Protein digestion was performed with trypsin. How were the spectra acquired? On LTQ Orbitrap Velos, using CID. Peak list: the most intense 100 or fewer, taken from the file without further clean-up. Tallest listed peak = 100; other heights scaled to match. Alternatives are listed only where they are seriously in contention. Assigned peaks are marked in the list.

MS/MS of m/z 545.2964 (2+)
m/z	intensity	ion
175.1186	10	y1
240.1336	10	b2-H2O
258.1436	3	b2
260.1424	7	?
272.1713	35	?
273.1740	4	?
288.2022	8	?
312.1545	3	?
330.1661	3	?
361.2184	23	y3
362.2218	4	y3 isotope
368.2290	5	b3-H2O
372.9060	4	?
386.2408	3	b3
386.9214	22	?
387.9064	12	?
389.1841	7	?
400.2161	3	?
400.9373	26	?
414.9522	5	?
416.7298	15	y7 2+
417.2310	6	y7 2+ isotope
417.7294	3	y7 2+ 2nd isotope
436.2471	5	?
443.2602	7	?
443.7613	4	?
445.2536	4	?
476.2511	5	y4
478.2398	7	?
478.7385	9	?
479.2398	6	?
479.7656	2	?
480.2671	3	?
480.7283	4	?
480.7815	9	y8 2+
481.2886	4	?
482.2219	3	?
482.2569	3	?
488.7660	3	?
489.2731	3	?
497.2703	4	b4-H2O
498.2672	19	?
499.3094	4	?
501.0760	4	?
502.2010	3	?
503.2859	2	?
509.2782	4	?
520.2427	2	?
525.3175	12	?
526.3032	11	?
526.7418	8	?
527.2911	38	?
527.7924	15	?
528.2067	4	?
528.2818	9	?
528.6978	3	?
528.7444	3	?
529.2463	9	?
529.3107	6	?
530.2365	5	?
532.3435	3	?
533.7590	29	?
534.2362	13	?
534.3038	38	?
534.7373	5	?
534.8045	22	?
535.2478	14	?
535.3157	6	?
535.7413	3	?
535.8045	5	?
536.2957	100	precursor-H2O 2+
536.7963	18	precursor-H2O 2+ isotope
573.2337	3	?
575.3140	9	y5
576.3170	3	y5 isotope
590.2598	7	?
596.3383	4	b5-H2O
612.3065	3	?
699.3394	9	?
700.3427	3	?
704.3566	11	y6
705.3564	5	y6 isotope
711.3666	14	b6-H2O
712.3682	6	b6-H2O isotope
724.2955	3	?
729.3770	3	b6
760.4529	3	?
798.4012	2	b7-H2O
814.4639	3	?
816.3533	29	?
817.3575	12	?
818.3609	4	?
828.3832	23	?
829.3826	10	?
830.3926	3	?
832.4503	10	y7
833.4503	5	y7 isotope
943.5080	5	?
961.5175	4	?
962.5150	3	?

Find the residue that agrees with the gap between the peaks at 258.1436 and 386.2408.
Here the gap is 128.0972, a match for lysine (K) with its residue mass of 128.0950.

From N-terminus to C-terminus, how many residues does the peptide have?
Its length is 9 residues.

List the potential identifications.
1. Q(deam)KKEVDSVR [0.99]